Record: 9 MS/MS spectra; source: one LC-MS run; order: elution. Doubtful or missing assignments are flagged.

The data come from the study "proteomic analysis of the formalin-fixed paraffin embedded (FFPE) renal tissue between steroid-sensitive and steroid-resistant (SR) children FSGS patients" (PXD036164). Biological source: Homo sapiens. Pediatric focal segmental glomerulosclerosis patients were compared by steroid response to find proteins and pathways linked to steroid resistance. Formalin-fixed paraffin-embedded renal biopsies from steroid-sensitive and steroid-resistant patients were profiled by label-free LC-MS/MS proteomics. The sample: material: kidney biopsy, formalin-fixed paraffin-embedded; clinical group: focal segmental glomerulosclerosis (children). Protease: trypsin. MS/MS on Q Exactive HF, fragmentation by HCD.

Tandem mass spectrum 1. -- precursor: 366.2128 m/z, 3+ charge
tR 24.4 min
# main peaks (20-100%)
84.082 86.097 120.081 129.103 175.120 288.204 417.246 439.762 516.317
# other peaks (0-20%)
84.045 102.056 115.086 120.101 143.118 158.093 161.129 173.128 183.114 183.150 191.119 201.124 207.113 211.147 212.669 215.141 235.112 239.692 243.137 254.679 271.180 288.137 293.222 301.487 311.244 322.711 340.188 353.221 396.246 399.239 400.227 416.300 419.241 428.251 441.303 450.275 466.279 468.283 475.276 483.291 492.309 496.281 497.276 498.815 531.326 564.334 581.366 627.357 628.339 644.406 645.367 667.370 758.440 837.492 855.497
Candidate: FASFIDK(+14.02)VR - 0.85 or another sequence or form - 0.15
Peak annotations:
y1	175.120
y3	416.300
y4	531.326
y5	644.406
y5 2+	322.711
y6 2+	396.246
y7 2+	439.762
y8 2+	475.276
y1-NH3	158.093
y8-H2O 2+	466.279
b3-H2O	288.137
a2	191.119
imm. L/I	86.097
imm. F	120.081

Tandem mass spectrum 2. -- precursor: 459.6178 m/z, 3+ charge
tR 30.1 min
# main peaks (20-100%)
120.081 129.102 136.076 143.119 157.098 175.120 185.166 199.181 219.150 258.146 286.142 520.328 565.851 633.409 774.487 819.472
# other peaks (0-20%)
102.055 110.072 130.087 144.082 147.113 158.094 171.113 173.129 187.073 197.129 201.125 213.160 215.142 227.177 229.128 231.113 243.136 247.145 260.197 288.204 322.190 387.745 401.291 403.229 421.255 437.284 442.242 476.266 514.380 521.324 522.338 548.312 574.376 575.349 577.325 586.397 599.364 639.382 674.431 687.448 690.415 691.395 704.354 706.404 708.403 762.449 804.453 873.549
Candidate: VFSGLVSTGLK(+14.02)VR - 0.55 or another sequence or form - 0.45
Peak annotations:
y1	175.120
y5	586.397
y6	687.448
y7	774.487
y7 2+	387.745
y8	873.549
y8 2+	437.284
y10 2+	522.338
y11 2+	565.851
y12 2+	639.382
b2	247.145
y1-NH3	158.094
a2	219.150
internal SGL	258.146
imm. F	120.081

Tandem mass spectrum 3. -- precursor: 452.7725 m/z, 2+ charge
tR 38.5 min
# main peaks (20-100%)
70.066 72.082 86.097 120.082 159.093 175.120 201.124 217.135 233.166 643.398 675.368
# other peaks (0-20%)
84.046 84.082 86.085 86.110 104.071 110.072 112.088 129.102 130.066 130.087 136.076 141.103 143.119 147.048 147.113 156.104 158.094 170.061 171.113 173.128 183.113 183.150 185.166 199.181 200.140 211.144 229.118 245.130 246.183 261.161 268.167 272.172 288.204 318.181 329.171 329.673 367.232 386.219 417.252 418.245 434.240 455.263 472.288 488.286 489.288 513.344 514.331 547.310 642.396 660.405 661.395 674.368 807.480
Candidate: PFFPGLVK - 0.70 or another sequence or form - 0.30
Peak annotations:
y1	147.113
y2	246.183
y5	513.344
y6	660.405
y7	807.480
b2	245.130
y1-H2O	129.102
y1-NH3	130.087
a2	217.135
internal GL-CO	143.119
internal GL	171.113
internal PGL	268.167
imm. P	70.066
imm. V	72.082
imm. K-NH3	84.082
imm. L/I	86.097
imm. F	120.082

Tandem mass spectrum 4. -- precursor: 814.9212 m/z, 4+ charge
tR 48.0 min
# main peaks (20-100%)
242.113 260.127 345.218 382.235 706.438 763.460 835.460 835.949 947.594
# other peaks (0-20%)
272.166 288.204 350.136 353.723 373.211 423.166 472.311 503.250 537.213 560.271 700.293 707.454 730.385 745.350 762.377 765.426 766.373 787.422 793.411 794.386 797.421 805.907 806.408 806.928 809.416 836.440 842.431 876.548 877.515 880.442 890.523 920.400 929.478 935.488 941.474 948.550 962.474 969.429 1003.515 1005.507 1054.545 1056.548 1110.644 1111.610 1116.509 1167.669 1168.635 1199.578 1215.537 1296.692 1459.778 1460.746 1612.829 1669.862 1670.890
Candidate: TTGIVM(+15.99)DSGDGVTHTVPIYEGYALPH(+57.02)AILR - 0.35 or another sequence or form - 0.65
Peak annotations:
y2	288.204
y6	763.460
y6 2+	382.235
y7	876.548
y8	947.594
y9	1110.644
y10	1167.669
y12	1459.778
y12 2+	730.385
y14 2+	835.460
b3	260.127
b4	373.211
b3-H2O	242.113
a4	345.218
internal YEG	350.136
internal PIYE	503.250
internal PIYEG	560.271

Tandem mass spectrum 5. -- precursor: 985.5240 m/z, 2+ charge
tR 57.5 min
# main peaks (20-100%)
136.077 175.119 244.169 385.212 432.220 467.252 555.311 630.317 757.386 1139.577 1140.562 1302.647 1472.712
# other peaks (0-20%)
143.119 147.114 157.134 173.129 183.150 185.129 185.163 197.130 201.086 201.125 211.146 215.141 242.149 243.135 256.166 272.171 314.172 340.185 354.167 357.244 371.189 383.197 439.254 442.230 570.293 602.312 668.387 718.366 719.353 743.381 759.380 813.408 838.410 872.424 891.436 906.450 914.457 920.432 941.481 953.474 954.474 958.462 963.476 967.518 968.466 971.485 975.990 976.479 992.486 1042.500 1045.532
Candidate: AIAELGIYPAVDPLDST(-18.01)SR - 0.30 or AIAELGIYPAVDPLDS(-18.01)TSR - 0.30 or AIAELGIYPAVDPLDSTS(-18.01)R - 0.30
Peak annotations, assuming the first:
y1	175.119
y4	432.220
y7	757.386
y8	872.424
y9	971.485
y10	1042.500
y11	1139.577
y11 2+	570.293
y12	1302.647
y14	1472.712
b2	185.129
b3	256.166
b4	385.212
b6	555.311
b7	668.387
y9-H2O	953.474
y18-NH3 2+	941.481
a2	157.134
internal PL-CO	183.150
internal AE	201.086
internal PL	211.146
internal EL-CO	215.141
internal EL	243.135
internal IAE	314.172
internal PAVD	383.197
imm. Y	136.077
y9-H2O isotope	954.474

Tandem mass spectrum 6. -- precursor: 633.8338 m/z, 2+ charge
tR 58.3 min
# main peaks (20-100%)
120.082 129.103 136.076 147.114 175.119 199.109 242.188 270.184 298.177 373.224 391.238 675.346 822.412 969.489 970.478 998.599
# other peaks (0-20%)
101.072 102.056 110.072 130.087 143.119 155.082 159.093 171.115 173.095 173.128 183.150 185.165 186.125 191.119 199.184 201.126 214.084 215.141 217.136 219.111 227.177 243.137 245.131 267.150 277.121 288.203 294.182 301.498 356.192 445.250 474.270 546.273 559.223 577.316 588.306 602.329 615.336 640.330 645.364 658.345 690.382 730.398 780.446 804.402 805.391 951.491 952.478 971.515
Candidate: (+27.99)-VAVFFSNTPTR - 0.90
Peak annotations:
y1	175.119
y3	373.224
y4	474.270
y5	588.306
y6	675.346
y7	822.412
y8	969.489
b2	199.109
b3	298.177
b4	445.250
y3-NH3	356.192
y7-H2O	804.402
y7-NH3	805.391
y8-H2O	951.491
a2	171.115
a3	270.184
imm. F	120.082

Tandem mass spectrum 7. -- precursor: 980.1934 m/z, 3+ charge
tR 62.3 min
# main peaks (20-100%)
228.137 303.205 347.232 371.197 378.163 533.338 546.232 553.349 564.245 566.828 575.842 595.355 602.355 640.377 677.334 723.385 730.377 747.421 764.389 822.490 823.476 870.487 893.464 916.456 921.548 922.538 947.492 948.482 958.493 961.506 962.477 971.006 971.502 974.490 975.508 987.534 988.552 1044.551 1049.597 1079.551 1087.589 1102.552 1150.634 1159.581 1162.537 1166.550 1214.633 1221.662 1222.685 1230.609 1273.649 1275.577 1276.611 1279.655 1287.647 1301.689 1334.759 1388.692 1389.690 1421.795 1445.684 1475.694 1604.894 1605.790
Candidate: RPLIDQVVQTALSETQDPEE(+57.02)VSVTVK - 0.35 or RPLIDQVVQTALSETQDPE(+57.02)EVSVTVK - 0.30 or RPLIDQVVQTALSETQD(+57.02)PEEVSVTVK - 0.10 or another sequence or form - 0.25
Peak annotations, assuming the first:
y3	347.232
y5	533.338
y8	947.492
y9	1044.551
y10	1159.581
y11	1287.647
y12	1388.692
b5	595.355
b7	822.490
b8	921.548
b9	1049.597
b10 2+	575.842
b12	1334.759
b13	1421.795
b10-H2O 2+	566.828
b11-H2O 2+	602.355
b18-H2O 2+	987.534
p-NH3 3+	974.490
y12 isotope	1389.690

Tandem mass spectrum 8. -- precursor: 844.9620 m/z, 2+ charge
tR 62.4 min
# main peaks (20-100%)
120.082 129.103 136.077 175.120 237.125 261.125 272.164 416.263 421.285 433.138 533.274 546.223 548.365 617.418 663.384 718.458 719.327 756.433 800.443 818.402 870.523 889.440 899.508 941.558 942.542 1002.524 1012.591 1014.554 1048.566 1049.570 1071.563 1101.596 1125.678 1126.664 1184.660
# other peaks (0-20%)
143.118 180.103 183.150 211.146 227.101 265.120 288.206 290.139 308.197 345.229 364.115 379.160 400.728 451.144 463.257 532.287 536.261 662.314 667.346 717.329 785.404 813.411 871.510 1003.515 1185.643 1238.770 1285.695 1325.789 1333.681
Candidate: N(+0.98)TM(+15.99)SLLAANNLLAGLR - 0.98
Peak annotations:
y1	175.120
y2	288.206
y3	345.229
y4	416.263
y8	870.523
y9	941.558
y10	1012.591
y11	1125.678
y12	1238.770
y13	1325.789
b3	364.115
b4	451.144
b4-H2O	433.138
b5-H2O	546.223

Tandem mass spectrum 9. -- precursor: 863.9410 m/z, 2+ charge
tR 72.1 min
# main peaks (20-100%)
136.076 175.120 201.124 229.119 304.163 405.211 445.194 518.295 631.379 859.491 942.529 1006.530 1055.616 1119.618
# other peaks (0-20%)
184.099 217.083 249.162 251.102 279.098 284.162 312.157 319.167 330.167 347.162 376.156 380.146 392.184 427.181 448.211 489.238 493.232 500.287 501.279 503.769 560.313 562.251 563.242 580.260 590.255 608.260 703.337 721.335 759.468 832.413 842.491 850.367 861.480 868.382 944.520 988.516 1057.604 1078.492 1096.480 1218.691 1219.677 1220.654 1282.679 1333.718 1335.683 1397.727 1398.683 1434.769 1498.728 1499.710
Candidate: DLTDYLM(+15.99)K(+100.02)ILTER - 0.90
Peak annotations:
y1	175.120
y2	304.163
y3	405.211
y4	518.295
y5	631.379
y6	859.491
y7	1006.530
y7 2+	503.769
y8	1119.618
y8 2+	560.313
y9	1282.679
b2	229.119
b3	330.167
b4	445.194
b5	608.260
b7	868.382
b8	1096.480
y4-H2O	500.287
y7-CH4SO	942.529
y7-H2O	988.516
y8-CH4SO	1055.616
b3-H2O	312.157
b4-H2O	427.181
b5-H2O	590.255
b6-H2O	703.337
b7-H2O	850.367
b8-H2O	1078.492
a2	201.124
a5	580.260
internal TD	217.083
internal DY-CO	251.102
internal DY	279.098
internal M(+15.99)K(+100.02)	376.156
internal TDY	380.146
internal DYL	392.184
internal LM(+15.99)K(+100.02)	489.238
internal LTDY	493.232
imm. Y	136.076